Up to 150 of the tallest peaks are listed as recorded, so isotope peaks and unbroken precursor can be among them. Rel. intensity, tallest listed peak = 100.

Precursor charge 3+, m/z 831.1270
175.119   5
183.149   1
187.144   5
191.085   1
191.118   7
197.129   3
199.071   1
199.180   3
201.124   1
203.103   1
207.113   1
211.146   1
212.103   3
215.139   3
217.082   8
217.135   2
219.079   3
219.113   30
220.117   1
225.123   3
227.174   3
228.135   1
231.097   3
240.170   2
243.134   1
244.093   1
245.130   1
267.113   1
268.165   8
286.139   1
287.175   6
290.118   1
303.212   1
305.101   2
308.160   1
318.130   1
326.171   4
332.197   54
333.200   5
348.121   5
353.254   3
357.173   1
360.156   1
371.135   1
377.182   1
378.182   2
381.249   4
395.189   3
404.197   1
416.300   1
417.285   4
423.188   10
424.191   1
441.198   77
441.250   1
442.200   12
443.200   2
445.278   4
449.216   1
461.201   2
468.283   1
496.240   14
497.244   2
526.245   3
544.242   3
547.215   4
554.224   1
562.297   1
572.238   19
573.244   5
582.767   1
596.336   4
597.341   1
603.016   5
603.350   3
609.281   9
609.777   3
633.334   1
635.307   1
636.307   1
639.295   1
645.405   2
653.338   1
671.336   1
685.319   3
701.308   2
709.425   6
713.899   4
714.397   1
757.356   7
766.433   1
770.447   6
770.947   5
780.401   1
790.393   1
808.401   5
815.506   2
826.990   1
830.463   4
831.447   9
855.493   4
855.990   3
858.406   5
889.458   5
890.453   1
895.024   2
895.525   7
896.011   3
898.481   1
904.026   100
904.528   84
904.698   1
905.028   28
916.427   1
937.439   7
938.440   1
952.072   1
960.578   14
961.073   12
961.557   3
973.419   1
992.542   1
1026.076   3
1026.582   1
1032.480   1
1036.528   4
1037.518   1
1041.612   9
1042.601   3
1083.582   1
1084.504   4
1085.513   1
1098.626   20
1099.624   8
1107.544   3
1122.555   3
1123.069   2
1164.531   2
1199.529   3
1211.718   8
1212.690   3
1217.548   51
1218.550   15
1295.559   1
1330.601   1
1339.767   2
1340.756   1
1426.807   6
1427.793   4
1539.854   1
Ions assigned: 175.119 [y1+], 183.149 [internal LP-CO], 187.144 [internal IT-CO], 197.129 [a2+], 199.071 [internal TD-H2O], 199.180 [internal IL-CO], 201.124 [internal LS], 207.113 [b2-H2O+], 211.146 [internal LP], 215.139 [internal IT], 217.082 [internal TD], 217.135 [internal ML-CO], 225.123 [b2+], 227.174 [internal IL], 245.130 [internal ML], 268.165 [internal LPG], 303.212 [y2+], 308.160 [b3-H2O+], 326.171 [b3+], 348.121 [internal TDM], 360.156 [internal DML], 381.249 [internal LPGI], 416.300 [y3+], 423.188 [b4-H2O+], 424.191 [b4-H2O+ M+1], 441.198 [b4+], 442.200 [b4+ M+1], 443.200 [b4+ M+2], 468.283 [internal PGILS], 544.242 [a5+], 554.224 [b5-H2O+], 572.238 [b5+], 573.244 [b5+ M+1], 596.336 [internal PGILSQ], 597.341 [internal PGILSQ M+1], 645.405 [y5+], 685.319 [b6+], 713.899 [y13++], 714.397 [y13++ M+1], 770.447 [y14++], 770.947 [y14++ M+1], 815.506 [y7+], 826.990 [y15++], 855.493 [y16++], 855.990 [y16++ M+1], 895.024 [y17-H2O++], 904.026 [y17++], 904.528 [y17++ M+1], 905.028 [y17++ M+2], 1041.612 [y9+], 1098.626 [y10+], 1099.624 [y10+ M+1], 1211.718 [y11+], 1339.767 [y12+], 1426.807 [y13+]
Putative peptide: [Gln->pyro-Glu]-QITDMLPGILSQLGPEGITQLKR
Probability: 99%
Lower-ranked matches: nothing close
PTMs: cyclisation to pyroglutamate on the N-terminus
Calculated mass: 2490.3516 Da
Explained intensity: 55%
Cleavages seen: 18 of 22
Protein: Transcription factor BTF3 (PSYICH_LOCUS15410, A0A9P0GMB0)
Position in protein: 93-115
Species: Psylliodes chrysocephalus
Order taken from the database: Q1-I2, P15-E16, G17-I18, T19-Q20

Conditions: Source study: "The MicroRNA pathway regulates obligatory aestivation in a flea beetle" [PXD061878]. Material from Psylliodes chrysocephalus was analysed. Conditions of this sample: material: whole body, adult females (pool of 4). The peptides come from proteins digested with trypsin. Recorded with HCD fragmentation (instrument: Q Exactive).